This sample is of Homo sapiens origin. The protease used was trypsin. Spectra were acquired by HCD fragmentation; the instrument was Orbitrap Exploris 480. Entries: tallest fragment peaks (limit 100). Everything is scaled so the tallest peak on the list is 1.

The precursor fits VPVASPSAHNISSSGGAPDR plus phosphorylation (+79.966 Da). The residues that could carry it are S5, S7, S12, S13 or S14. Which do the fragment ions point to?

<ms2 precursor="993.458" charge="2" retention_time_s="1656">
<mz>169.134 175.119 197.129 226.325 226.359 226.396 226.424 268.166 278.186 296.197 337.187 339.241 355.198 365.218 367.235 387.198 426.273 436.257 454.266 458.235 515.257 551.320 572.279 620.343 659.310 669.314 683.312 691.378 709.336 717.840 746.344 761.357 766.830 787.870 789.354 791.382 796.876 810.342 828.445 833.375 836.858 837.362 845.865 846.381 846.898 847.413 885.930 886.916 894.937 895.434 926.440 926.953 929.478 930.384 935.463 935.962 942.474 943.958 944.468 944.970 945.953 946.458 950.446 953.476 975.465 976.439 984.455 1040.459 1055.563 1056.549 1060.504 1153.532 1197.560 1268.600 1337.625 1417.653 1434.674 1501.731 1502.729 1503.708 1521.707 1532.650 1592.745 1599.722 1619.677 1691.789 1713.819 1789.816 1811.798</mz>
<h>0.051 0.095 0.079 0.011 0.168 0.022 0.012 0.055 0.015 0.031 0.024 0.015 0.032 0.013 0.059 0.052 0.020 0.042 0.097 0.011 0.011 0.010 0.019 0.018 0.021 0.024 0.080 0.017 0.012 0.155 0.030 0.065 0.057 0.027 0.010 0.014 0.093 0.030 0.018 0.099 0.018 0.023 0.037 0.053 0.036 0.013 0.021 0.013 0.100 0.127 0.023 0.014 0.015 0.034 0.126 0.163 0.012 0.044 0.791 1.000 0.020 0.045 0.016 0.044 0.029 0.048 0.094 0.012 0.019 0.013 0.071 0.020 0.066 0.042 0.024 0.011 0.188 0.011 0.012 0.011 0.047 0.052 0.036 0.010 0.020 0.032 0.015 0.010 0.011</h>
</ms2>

S7 accounts for b5 at 454.266, y15++ at 766.830 and y15 at 1532.650, which S5 cannot do. What is seen for y9 at 833.375, y11 at 1060.504 and y12 at 1197.560 fits S7 and does not fit S12. The modification must be on S7, not on S13, to fit y9 at 833.375, y11 at 1060.504 and y12 at 1197.560. It is on S7, making the peptide VPVASPS(+79.97)AHNISSSGGAPDR.

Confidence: 99%
Identified fragments: 169.134: a2, 175.119: y1, 197.129: b2, 268.166: int. PVA, 278.186: b3-H2O, 296.197: b3, 339.241: a4, 355.198: int. PVAS, 367.235: b4, 387.198: y3, 426.273: a5, 436.257: b5-H2O, 454.266: b5, 458.235: y4, 515.257: y5, 551.320: b6, 572.279: y6, 620.343: b7-H3PO4, 659.310: y7, 669.314: y14-H3PO4++, 691.378: b8-H3PO4, 717.840: y15-H3PO4++, 746.344: y8, 761.357: y16-H3PO4++, 766.830: y15++, 789.354: b8, 796.876: y17-H3PO4++, 810.342: y16++, 828.445: b9-H3PO4, 833.375: y9, 836.858: y17-H2O++, 837.362: y17-H2O++ 13C, 845.865: y17++, 894.937: y19-H3PO4++, 895.434: y19-H3PO4++ 13C, 942.474: b10-H3PO4, 944.468: p-H3PO4++, 944.970: p-H3PO4++ 13C, 946.458: y10, 984.455: p-H2O++, 1040.459: b10, 1055.563: b11-H3PO4, 1060.504: y11, 1153.532: b11, 1197.560: y12, 1268.600: y13, 1337.625: y14-H3PO4, 1434.674: y15-H3PO4, 1501.731: b17-H3PO4, 1502.729: b17-H3PO4 13C, 1521.707: y16-H3PO4, 1532.650: y15, 1592.745: y17-H3PO4, 1599.722: b17, 1619.677: y16, 1713.819: b19-H3PO4, 1811.798: b19